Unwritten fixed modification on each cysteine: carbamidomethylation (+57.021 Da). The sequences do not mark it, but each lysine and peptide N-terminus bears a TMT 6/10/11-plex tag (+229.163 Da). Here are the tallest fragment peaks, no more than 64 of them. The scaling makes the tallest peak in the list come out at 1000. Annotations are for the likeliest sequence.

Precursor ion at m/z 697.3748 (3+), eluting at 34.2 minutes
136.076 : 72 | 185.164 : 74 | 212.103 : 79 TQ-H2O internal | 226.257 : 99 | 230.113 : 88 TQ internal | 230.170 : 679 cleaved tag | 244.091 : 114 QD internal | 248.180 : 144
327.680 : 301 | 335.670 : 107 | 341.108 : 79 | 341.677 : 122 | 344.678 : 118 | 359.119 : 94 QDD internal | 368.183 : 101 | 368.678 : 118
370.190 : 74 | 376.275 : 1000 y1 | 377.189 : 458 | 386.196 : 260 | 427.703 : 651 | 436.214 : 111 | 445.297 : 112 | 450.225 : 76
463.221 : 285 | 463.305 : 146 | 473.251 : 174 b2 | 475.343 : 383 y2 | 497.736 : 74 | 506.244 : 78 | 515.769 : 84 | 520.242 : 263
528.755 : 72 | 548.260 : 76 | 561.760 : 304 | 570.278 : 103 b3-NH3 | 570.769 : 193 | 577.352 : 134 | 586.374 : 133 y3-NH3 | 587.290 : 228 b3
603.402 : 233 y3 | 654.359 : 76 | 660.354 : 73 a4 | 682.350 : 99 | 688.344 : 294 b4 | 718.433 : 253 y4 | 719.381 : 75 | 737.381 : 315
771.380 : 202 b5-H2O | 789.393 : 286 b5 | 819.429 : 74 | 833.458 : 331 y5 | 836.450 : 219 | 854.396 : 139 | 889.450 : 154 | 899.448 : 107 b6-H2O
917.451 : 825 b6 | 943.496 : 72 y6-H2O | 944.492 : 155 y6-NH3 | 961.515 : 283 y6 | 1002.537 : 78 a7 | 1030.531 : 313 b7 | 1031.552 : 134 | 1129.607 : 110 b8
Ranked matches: {"QDNTTQLVQDDQVK": "99%"}
Mods: only the fixed ones
Monoisotopic mass: 2089.1057 Da
Intensity explained: 52%
Bonds covered: 12 of 13
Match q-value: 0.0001
Source protein: AT-rich interactive domain-containing protein 4A (ARID4A, P29374)
Residues: 44-57
Species: Homo sapiens
Observed mass: 2089.103 Da
Order taken from the database: Q1-D2

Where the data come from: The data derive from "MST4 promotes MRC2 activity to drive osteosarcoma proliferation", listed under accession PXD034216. The sample is from Homo sapiens. Recorded for this sample: strain: SaOS-2; material: osteosarcoma cells; tmt mix: MST4 overexpression and empty vector control, three replicates each. The proteins were cleaved with trypsin. Mass spectrometer: Orbitrap Fusion. Fragmentation method: HCD.